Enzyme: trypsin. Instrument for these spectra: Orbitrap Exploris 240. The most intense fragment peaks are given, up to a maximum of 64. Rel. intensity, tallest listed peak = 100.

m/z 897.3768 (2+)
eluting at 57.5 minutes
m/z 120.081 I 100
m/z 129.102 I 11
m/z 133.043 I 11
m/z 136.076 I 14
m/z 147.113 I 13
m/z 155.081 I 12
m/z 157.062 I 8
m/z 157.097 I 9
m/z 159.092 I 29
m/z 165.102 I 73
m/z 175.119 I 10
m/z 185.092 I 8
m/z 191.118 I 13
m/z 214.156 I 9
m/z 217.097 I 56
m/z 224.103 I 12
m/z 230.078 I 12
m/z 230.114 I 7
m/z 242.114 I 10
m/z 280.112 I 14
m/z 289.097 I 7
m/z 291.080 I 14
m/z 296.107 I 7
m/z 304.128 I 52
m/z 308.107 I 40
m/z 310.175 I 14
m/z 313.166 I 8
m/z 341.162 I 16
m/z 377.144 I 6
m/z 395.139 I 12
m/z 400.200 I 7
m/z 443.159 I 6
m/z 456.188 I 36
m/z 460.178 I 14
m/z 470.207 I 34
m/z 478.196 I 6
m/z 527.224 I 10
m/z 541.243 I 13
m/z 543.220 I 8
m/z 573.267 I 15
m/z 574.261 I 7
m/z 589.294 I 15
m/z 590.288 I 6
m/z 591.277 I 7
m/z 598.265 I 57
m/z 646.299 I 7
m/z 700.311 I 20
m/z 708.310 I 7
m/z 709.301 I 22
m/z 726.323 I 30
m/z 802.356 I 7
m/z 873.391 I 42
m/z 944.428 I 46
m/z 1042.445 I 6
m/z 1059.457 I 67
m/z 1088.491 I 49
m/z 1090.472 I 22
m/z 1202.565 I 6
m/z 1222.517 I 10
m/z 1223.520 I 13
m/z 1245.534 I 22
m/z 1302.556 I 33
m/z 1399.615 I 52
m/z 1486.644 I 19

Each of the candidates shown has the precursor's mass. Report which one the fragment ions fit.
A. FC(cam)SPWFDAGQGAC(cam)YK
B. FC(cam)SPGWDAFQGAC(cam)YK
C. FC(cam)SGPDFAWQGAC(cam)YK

Best fit: B
Count the b and y ions that match: 12 for A, 16 for B and 12 for C.

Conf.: 0.99
Explained peaks:
147.113 y1+
310.175 y2+
470.207 y3+
541.243 y4+
598.265 y5+
726.323 y6+
873.391 y7+
944.428 y8+
1059.457 y9+
1245.534 y10+
1302.556 y11+
1399.615 y12+
700.311 y12++
1486.644 y13+
308.107 b2+
395.139 b3+
129.102 y1-H2O+
709.301 y6-NH3+
280.112 a2+
155.081 int PG
157.097 int SP-CO
185.092 int SP
224.103 int SPG-H2O
242.114 int SPG
289.097 int GAC(cam)
341.162 int PGW
456.188 int PGWD
527.224 int PGWDA
120.081 imm. F
133.043 imm. C(cam)
136.076 imm. Y
159.092 imm. W